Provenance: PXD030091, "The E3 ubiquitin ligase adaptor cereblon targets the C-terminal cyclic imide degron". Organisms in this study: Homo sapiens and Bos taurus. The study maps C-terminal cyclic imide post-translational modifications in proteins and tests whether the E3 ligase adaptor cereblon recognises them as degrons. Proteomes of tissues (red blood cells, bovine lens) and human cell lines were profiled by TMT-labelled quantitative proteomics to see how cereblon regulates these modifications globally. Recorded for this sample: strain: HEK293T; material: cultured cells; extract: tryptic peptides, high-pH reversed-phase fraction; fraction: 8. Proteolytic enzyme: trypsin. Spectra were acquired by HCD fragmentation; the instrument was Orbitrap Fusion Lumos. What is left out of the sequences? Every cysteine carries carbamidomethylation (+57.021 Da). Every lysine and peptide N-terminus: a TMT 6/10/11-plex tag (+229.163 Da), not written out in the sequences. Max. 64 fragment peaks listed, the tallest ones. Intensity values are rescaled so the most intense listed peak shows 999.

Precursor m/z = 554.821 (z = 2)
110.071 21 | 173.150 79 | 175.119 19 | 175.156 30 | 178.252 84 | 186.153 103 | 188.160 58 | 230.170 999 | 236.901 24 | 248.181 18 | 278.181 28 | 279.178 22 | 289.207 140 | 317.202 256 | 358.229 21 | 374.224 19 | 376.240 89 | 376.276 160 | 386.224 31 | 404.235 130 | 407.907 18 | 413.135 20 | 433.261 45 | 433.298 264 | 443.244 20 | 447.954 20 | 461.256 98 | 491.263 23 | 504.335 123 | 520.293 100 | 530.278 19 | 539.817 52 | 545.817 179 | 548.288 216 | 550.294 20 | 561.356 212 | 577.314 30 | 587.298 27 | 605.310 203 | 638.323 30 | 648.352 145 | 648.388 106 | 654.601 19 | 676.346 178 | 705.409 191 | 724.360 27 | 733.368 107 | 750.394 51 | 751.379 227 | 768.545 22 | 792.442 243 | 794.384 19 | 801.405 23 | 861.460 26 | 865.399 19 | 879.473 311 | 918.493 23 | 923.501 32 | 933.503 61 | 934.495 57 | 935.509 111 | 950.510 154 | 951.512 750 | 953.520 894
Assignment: SSGSGAGK
Probability: 99%
Lower-ranked matches: nothing close
Molecular formula: C40[13C]8H83N11[15N]2O16; Monoisotopic mass: 1107.6290 Da; Bonds covered: 7 of 7; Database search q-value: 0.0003; Residues the ladder does not order: none
Peak annotations:
* 230.170 = cleaved tag
* 289.207 = a1
* 317.202 = b1
* 376.240 = a2
* 376.276 = y1
* 386.224 = b2-H2O
* 404.235 = b2
* 433.261 = a3
* 433.298 = y2
* 443.244 = b3-H2O
* 461.256 = b3
* 504.335 = y3
* 520.293 = a4
* 530.278 = b4-H2O
* 545.817 = prec-H2O++
* 548.288 = b4
* 561.356 = y4
* 577.314 = a5
* 587.298 = b5-H2O
* 605.310 = b5
* 648.352 = a6
* 648.388 = y5
* 676.346 = b6
* 705.409 = y6
* 733.368 = b7
* 792.442 = y7